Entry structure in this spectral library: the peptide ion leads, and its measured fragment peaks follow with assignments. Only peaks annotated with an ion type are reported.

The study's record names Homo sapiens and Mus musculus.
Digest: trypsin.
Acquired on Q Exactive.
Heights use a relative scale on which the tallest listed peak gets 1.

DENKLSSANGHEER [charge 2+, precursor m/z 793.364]
BEGIN PEAKS
175.12 : 0.12 [y1]
217.08 : 0.10 [a2]
243.15 : 0.24 [int. NK]
245.08 : 0.20 [b2]
304.16 : 0.13 [y2]
356.23 : 0.06 [int. NKL]
359.12 : 0.10 [b3]
433.20 : 0.07 [y3]
469.20 : 0.05 [b4-18]
470.19 : 0.08 [b4-17]
487.22 : 0.10 [b4]
572.30 : 0.07 [a5]
582.29 : 0.21 [b5-18]
583.27 : 0.08 [b5-17]
600.30 : 0.32 [b5]
614.31 : 0.11 [y11(2+)]
627.28 : 0.11 [y5]
662.82 : 0.07 [y12-17(2+)]
671.33 : 0.20 [y12(2+)]
687.33 : 0.10 [b6]
706.31 : 0.04 [b13(2+)]
735.84 : 0.08 [y13(2+)]
741.33 : 0.16 [y6]
784.36 : 0.20 [precursor-18(2+)]
784.85 : 0.41 [precursor-17(2+)]
812.36 : 0.17 [y7]
899.40 : 0.29 [y8]
969.41 : 0.05 [y9-17]
986.43 : 1.00 [y9]
1099.51 : 0.64 [y10]
END PEAKS
Posterior probability: 0.99

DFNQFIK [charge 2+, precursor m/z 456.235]
BEGIN PEAKS
84.04 : 0.03 [Q-17 immonium]
84.08 : 0.14 [K-17 immonium]
86.10 : 0.70 [L/I immonium]
87.06 : 0.07 [N immonium]
88.04 : 0.21 [a1]
101.07 : 0.02 [Q immonium]
120.08 : 0.49 [F immonium]
129.10 : 0.13 [y1-18]
130.09 : 0.19 [y1-17]
147.11 : 0.34 [y1]
235.11 : 1.00 [a2]
242.19 : 0.01 [y2-18]
243.11 : 0.20 [int. NQ]
245.09 : 0.03 [b2-18]
260.20 : 0.12 [y2]
262.12 : 0.02 [int. FN]
263.10 : 0.08 [b2]
276.13 : 0.02 [int. QF]
359.13 : 0.01 [b3-18]
377.14 : 0.02 [b3]
389.22 : 0.01 [int. QFI]
390.18 : 0.16 [int. FNQ]
407.26 : 0.09 [y3]
503.26 : 0.02 [int. NQFI]
505.20 : 0.01 [b4]
517.31 : 0.02 [y4-18]
518.30 : 0.04 [y4-17]
535.32 : 0.04 [y4]
632.34 : 0.07 [y5-17]
649.37 : 0.25 [y5]
END PEAKS
Posterior probability: 0.99

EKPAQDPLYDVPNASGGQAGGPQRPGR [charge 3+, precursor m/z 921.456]
BEGIN PEAKS
240.13 : 0.23 [b2-18]
244.09 : 0.04 [int. QD]
258.14 : 0.03 [b2]
297.16 : 0.08 [int. PAQ]
329.19 : 0.03 [y3]
337.19 : 0.02 [b3-18]
412.18 : 0.28 [int. PAQD]
426.23 : 0.03 [b4]
431.23 : 0.02 [b8-18(2+)]
536.29 : 0.04 [b5-18]
569.30 : 0.02 [y12(2+)]
622.32 : 0.02 [int. PAQDPL]
651.31 : 0.06 [b6-18]
669.31 : 0.10 [b6]
753.88 : 0.16 [y16(2+)]
803.42 : 0.34 [y17(2+)]
835.75 : 0.57 [y25(3+)]
860.93 : 0.11 [y18(2+)]
915.46 : 0.23 [precursor-18(3+)]
915.79 : 0.48 [precursor-17(3+)]
942.46 : 0.09 [y19(2+)]
999.01 : 0.04 [y20(2+)]
1047.53 : 1.00 [y21(2+)]
1105.04 : 0.19 [y22(2+)]
1139.55 : 0.03 [b23(2+)]
1160.57 : 0.04 [y23-17(2+)]
1169.07 : 0.07 [y23(2+)]
1204.59 : 0.09 [y24(2+)]
1253.12 : 0.41 [y25(2+)]
END PEAKS
Posterior probability: 0.99

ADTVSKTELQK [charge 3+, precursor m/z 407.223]
BEGIN PEAKS
86.10 : 0.75 [L/I immonium]
88.04 : 0.05 [D immonium]
101.07 : 0.16 [Q immonium]
101.11 : 0.05 [K immonium]
102.06 : 0.10 [E immonium]
129.10 : 1.00 [y1-18]
130.09 : 0.17 [y1-17]
147.11 : 0.28 [y1]
159.08 : 0.29 [a2]
187.07 : 0.27 [b2]
257.16 : 0.03 [y2-18]
258.15 : 0.05 [y2-17]
275.17 : 0.05 [y2]
388.26 : 0.05 [y3]
417.24 : 0.23 [y7(2+)]
466.77 : 0.10 [y8(2+)]
508.29 : 0.04 [y9-18(2+)]
517.30 : 0.22 [y4]
565.81 : 0.12 [y10-18(2+)]
574.81 : 0.12 [y10(2+)]
618.35 : 0.17 [y5]
746.45 : 0.06 [y6]
833.47 : 0.31 [y7]
END PEAKS
Posterior probability: 0.99